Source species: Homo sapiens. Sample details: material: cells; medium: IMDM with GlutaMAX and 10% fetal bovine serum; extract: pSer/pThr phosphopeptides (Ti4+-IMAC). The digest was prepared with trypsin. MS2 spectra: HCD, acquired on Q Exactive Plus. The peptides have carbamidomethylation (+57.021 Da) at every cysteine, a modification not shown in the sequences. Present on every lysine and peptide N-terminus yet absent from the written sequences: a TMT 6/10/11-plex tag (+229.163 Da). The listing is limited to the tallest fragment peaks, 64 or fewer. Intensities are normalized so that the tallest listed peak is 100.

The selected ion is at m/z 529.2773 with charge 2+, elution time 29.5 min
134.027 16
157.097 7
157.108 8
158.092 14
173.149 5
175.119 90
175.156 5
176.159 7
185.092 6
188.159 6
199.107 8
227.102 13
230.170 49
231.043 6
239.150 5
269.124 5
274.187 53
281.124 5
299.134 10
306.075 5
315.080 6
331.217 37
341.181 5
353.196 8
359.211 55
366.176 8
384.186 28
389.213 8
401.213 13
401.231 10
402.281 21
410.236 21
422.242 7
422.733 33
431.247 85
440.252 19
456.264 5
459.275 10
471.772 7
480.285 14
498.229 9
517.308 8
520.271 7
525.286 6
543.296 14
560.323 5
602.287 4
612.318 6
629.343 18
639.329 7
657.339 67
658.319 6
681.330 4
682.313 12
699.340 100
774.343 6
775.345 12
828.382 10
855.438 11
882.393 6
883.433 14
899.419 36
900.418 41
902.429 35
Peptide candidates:
1. EPSNPER, 98%
PTMs: only the fixed ones
Chemical formula: C41[13C]4H73N12[15N]O16
Explained intensity: 53%
Bonds covered: 5 of 6
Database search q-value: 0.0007
Organism: Homo sapiens
Measured neutral mass: 1056.540 Da
Residues whose order the peaks leave open: P5-E6
Peak annotations: 175.119: y1+, 401.213: y3+, 602.287: y5+, 699.340: y6+, 359.211: b1+, 456.264: b2+, 543.296: b3+, 657.339: b4+, 883.433: b6+, 157.108: y1-H2O+, 158.092: y1-NH3+, 384.186: y3-NH3+, 498.229: y4-NH3+, 681.330: y6-H2O+, 682.313: y6-NH3+, 525.286: b3-H2O+, 639.329: b4-H2O+, 331.217: a1+, 629.343: a4+, 855.438: a6+, 520.271: parent-H2O++, 157.097: internal-PS-CO, 185.092: internal-PS, 199.107: internal-PE-CO, 227.102: internal-PE, 281.124: internal-PSN-H2O, 299.134: internal-PSN, 230.170: intact tag